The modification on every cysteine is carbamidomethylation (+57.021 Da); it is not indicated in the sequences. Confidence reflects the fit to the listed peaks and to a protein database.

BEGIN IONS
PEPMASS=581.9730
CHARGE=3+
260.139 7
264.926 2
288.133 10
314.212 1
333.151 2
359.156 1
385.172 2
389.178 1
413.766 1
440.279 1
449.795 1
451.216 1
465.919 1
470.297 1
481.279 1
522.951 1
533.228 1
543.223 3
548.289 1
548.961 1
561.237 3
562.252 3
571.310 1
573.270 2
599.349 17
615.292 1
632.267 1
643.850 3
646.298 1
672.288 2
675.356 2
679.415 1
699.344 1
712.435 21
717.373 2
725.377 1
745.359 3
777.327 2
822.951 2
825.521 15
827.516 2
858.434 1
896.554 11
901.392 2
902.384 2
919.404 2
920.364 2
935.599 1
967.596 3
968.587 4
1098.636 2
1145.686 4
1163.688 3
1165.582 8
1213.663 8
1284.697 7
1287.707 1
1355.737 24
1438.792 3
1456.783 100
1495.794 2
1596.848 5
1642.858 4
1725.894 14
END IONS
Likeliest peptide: TWTAADMAALITK[+86.0368]HK
Match confidence: 0.90
Modified residues: hydroxyisobutyrylation on K13
Chemical formula: C78H126N20O23S
Monoisotopic mass: 1742.9025 Da
Intensity explained: 71%
Bonds covered: 11 of 14
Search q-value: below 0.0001
Precursor neutral mass: 1742.897 Da
Ions assigned:
* 1456.783 = y13
* 1355.737 = y12
* 712.435 = y5
* 599.349 = y4
* 825.521 = y6
* 896.554 = y7
* 288.133 = b2
* 1213.663 = y10
* 260.139 = a2
* 1284.697 = y11
* 1642.858 = y14
* 1438.792 = y13-18
* 967.596 = y8
* 1098.636 = y9
* 777.327 = b7
* 919.404 = b9
* 901.392 = b9-18
* 481.279 = y3-17
* 548.289 = y14(3+)
* 389.178 = b3
* 359.156 = internal TAAD

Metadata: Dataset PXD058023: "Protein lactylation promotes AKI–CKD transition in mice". Species: Mus musculus. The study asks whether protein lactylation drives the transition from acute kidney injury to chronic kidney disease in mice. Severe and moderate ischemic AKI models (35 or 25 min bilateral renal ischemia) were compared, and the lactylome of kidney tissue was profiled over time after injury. Sample details: material: kidney. The protein sample was treated with trypsin for digestion. Spectra were acquired on timsTOF Pro. Fragments with a clear isotope pattern were recalculated as singly charged ions.